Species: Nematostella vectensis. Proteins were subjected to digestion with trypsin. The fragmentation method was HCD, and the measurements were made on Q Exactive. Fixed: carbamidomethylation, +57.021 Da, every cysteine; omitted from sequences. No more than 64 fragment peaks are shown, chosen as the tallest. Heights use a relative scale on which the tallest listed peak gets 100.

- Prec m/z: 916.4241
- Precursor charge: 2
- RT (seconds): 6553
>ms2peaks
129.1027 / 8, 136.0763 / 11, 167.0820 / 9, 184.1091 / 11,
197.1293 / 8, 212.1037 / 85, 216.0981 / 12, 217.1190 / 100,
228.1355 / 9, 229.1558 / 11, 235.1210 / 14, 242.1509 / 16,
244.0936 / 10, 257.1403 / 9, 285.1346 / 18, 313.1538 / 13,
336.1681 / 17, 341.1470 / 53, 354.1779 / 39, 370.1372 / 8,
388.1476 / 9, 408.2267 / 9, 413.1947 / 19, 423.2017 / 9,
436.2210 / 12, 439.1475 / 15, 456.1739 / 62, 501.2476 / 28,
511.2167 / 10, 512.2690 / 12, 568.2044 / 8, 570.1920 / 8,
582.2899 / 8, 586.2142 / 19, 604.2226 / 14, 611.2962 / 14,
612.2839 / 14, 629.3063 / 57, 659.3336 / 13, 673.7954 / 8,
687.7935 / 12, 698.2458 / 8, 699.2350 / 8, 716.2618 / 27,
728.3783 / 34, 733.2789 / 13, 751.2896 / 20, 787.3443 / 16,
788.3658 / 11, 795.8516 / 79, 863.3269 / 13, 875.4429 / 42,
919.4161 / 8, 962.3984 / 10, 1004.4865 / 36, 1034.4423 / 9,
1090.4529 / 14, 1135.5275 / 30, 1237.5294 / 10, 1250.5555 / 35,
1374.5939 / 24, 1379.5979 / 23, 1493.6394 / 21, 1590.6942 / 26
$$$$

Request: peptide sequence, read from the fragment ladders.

The precursor ion at m/z 916.4241 carries charge 2+, so its neutral mass is 1830.834 Da.

y ions read from the C-terminal end; the starting point is water plus a proton (19.018):
y2 217.1190: +198.1012 = a gap (could be P + T, in either order)
y3 354.1779: +137.0589 = H
y4 501.2476: +147.0697 = F
y5 629.3063: +128.0587 = Q
y6 728.3783: +99.0720 = V
y7 875.4429: +147.0646 = F
y8 1004.4865: +129.0436 = E
y9 1135.5275: +131.0410 = M
y10 1250.5555: +115.0280 = D
y11 1379.5979: +129.0424 = E
y12 1493.6394: +114.0415 = N
y13 1590.6942: +97.0548 = P
MH+ minus the last y ion: 241.15 = a gap (could be L/I + Q, in either order)

Stepping through the b ions from the N-terminus, beginning from a proton (1.007):
b(n) 242.1509: +241.1436 = a gap (could be L/I + Q, in either order)
b(n) 582.2899: +340.1390 = a stretch that the mass alone does not identify

Sequence with mass gaps: [241.1436 Da]PNEDMEFVQFH[198.1012 Da].

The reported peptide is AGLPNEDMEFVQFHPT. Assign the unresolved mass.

241.1436 = AGL (calculated 241.143)
198.1012 = PT (calculated 198.100)
Peptide mass: 1830.825 Da (calculated).

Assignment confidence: 0.99
Peaks accounted for: 184.1091 (PN-CO internal) | 212.1037 (PN internal) | 216.0981 (NE-CO internal) | 217.1190 (y2) | 228.1355 (VQ internal) | 235.1210 (HP internal) | 242.1509 (b3) | 244.0936 (NE internal) | 257.1403 (FH-CO internal) | 285.1346 (FH internal) | 336.1681 (y3-H2O) | 341.1470 (PNE internal) | 354.1779 (y3) | 413.1947 (QFH internal) | 436.2210 (b5-NH3) | 456.1739 (PNED internal) | 501.2476 (y4) | 582.2899 (b6) | 611.2962 (y5-H2O) | 612.2839 (y5-NH3) | 629.3063 (y5) | 716.2618 (PNEDME internal) | 728.3783 (y6) | 787.3443 (y13-NH3 2+) | 795.8516 (y13 2+) | 875.4429 (y7) | 1004.4865 (y8) | 1135.5275 (y9) | 1250.5555 (y10) | 1379.5979 (y11) | 1493.6394 (y12) | 1590.6942 (y13)